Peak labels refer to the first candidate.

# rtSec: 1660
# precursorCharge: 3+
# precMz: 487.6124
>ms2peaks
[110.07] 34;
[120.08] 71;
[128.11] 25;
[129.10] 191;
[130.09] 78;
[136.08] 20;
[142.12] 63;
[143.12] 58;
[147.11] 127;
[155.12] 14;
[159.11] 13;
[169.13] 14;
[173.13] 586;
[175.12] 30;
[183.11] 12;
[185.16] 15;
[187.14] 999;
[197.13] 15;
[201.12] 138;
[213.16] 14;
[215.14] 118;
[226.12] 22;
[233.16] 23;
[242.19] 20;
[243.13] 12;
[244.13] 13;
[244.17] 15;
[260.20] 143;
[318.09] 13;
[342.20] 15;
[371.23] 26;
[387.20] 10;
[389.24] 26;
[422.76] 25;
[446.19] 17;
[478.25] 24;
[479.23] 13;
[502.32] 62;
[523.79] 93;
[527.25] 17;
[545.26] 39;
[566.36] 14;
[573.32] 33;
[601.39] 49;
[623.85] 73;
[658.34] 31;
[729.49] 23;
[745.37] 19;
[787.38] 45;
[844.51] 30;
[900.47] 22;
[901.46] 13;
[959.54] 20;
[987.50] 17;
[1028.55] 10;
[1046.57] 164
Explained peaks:
| m/z | ion |
|---|---|
| 147.11 | y1 +K |
| 260.20 | y2 +L |
| 389.24 | y3 +E |
| 502.32 | y4 +I |
| 601.39 | y5 +V |
| 844.51 | y7 +DK |
| 422.76 | y7^2 |
| 959.54 | y8 +D |
| 1046.57 | y9 +S |
| 523.79 | y9^2 |
| 573.32 | y10^2 +V |
| 623.85 | y11^2 +T |
| 215.14 | b2 +TI |
| 129.10 | y1-18 |
| 130.09 | y1-17 |
| 242.19 | y2-18 |
| 371.23 | y3-18 |
| 1028.55 | y9-18 |
| 197.13 | b2-18 |
| 187.14 | a2 |
| 173.13 | internal TV-28 |
| 183.11 | internal TV-18 |
| 185.16 | internal VI-28 |
| 201.12 | internal TV |
| 213.16 | internal VI |
| 243.13 | internal IE |
| 244.13 | internal DK |
| 318.09 | internal SDD |
| 342.20 | internal VIE |
| 446.19 | internal SDDK |
Matches:
1. TITVSDDKVIELK, almost certain, 99%
PTMs: none
Formula: C64H113N15O23
Theoretical neutral mass: 1459.8134 Da
Precursor error: +1.4 ppm
Explained intensity: 82%
Backbone bonds with an ion: 10 of 12
Protein match: Cubilin (CUBN, O60494)
Residues: 3067-3079
Protein's organism: Homo sapiens
Observed mass: 1459.815 Da
Order taken from the database: T1-I2, D7-K8

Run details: Sample from Homo sapiens. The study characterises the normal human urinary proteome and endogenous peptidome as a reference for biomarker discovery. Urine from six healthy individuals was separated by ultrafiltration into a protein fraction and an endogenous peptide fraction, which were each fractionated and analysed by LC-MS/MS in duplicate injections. Sample conditions: material: urine; clinical group: healthy; extract: protein fraction (ultrafiltration retentate, digested); fraction: fraction 6; method: LC-MS/MS, Q Exactive. The technique used to fragment the peptides was HCD.